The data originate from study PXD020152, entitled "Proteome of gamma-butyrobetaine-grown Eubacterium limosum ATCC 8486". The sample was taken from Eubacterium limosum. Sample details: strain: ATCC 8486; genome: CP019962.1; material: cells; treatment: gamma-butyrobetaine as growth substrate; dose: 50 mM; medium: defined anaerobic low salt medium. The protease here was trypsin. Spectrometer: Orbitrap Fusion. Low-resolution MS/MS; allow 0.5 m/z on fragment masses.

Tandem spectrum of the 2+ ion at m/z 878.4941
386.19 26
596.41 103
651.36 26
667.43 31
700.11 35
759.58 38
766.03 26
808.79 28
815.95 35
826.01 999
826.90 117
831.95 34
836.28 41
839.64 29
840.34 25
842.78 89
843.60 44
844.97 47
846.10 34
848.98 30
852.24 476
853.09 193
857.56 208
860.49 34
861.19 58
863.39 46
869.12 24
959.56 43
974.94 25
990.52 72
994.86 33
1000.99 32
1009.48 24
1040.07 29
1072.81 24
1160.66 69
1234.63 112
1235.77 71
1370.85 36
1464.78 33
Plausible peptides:
#1 YKTEPFPAIIPIPNR (0.90)
Modified residues: none
Intensity explained: 16%
Backbone bonds with an ion: 6 of 14
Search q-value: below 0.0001
Source protein: V-type ATP synthase subunit F (B2M23_17665, A0AAC9QXC4)
Location: 67-81
Organism: Eubacterium limosum
Residues the ladder does not order: Y1-K2, T3-E4, P5-F6, A8-I10, P11-I12, P13-R15
Fragment annotation: 386.19 = y3 | 596.41 = y5 | 863.39 = b7 | 990.52 = y9 | 1160.66 = b10 | 1234.63 = y11 | 1235.77 = y11 isotope | 1370.85 = b12 | 1464.78 = y13